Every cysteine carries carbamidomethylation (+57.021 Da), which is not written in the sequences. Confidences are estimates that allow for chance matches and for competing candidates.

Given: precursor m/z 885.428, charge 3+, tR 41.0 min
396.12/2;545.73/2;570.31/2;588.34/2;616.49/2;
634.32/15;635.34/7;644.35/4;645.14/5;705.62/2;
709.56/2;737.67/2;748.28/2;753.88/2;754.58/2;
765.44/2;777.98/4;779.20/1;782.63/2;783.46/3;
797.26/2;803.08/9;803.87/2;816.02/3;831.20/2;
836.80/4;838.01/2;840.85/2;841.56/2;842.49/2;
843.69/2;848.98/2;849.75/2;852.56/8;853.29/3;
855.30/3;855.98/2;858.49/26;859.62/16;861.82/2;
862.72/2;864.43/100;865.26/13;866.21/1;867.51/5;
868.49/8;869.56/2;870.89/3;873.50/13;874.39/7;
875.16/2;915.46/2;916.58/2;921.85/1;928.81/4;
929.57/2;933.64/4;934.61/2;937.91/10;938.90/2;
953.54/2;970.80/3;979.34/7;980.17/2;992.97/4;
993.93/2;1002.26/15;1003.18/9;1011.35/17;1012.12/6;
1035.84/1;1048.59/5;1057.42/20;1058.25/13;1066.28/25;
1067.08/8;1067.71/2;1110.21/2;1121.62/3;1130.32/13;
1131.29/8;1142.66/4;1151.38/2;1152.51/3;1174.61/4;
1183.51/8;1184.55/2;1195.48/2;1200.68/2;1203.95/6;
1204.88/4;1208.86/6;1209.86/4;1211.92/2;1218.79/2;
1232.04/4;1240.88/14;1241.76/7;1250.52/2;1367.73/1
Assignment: M[Oxidation]TFKQEENTIEVVRPSDSKEDR
Confidence: 99%
Molecular formula: C110H180N32O42S
Intensity explained: 45%
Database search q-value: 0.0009
Protein match: Large ribosomal subunit protein uL6 (rplF, A6QJ77)
Location: 41-62
Measured neutral mass: 2653.262 Da
Residues whose order the peaks leave open: M1-T2, Q5-E6, E7-N8, T9-E11, V12-S16, S18-E20
Assignments: b3 at 396.12; y5 at 634.32; y5 13C at 635.34; y11++ at 644.35; y20+++ at 803.08; y14++ at 816.02; y15-H2O++ or y15-NH3++ at 864.43; y16++ at 937.91; b16++ at 953.54; y17++ or b17-H2O++ at 1002.26; b17++ at 1011.35; y18-H2O++ or y18-NH3++ at 1057.42; y18++ at 1066.28; y19++ at 1130.32; b20++ at 1183.51; b21++ at 1240.88

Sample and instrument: Origin (species): Staphylococcus aureus subsp. aureus str. Newman. Digest: trypsin. The peptide ions were fragmented by CID. Low-resolution MS/MS; allow 0.5 m/z on fragment masses.